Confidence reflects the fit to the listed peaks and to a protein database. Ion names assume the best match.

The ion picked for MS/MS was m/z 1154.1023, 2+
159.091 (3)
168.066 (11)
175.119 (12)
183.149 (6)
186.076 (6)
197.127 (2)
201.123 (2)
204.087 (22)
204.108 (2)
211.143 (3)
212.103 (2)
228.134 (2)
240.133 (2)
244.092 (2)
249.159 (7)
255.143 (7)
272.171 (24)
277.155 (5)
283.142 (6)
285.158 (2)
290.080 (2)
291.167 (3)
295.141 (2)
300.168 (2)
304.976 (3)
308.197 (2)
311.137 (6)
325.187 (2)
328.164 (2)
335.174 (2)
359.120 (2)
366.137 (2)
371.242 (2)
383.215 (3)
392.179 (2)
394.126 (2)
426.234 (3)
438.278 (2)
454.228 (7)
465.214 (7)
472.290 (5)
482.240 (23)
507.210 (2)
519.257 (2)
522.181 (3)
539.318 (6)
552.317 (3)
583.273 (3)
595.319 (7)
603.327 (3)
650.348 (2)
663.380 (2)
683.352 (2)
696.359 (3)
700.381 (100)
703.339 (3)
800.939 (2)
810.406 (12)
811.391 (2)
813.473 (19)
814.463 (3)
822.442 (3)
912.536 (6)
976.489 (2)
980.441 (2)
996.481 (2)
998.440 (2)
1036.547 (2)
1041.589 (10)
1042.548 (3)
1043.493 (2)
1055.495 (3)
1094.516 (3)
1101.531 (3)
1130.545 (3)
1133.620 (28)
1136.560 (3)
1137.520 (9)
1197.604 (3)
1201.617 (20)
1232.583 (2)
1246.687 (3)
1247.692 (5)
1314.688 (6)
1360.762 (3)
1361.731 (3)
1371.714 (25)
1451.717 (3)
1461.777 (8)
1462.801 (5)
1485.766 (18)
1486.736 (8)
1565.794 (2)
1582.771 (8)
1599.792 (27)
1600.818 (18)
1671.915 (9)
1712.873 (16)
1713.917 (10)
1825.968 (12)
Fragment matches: 175.12 y1, 272.17 y2, 371.24 y3, 472.29 y4, 603.33 y5, 700.38 y6, 813.47 y7, 912.54 y8, 1041.59 y9, 1201.62 y10, 1314.69 y11, 1371.71 y12, 1485.77 y13, 1599.79 y14, 1712.87 y15, 1825.97 y16, 311.14 b2, 482.24 b3, 595.32 b4, 822.44 b6, 255.14 y2-NH3, 683.35 y6-NH3, 1582.77 y14-NH3, 465.21 b3-NH3, 976.49 b8-NH3, 283.14 a2, 183.15 int IP-CO, 197.13 int VP, 201.12 int TV, 211.14 int IP, 228.13 int LN, 285.16 int NGL, 290.08 int C[+57.0215]E, 335.17 int YK[+43.0058]
Peptide: FYK[+43.0058]LLNNGLC[+57.0215]EVIPMTVPR [0.90]
Modifications: carbamylation on K3 and carbamidomethylation on C10
Matched intensity: 57%
Cleavages seen: 17 of 18
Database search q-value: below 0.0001
Protein's organism: Dreissena polymorpha
Order not shown by the fragments: F1-Y2

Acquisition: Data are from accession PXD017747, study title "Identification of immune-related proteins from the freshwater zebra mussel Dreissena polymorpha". The specimen is from Dreissena polymorpha. Peptides were generated by digestion with trypsin. MS/MS acquired on Q Exactive HF.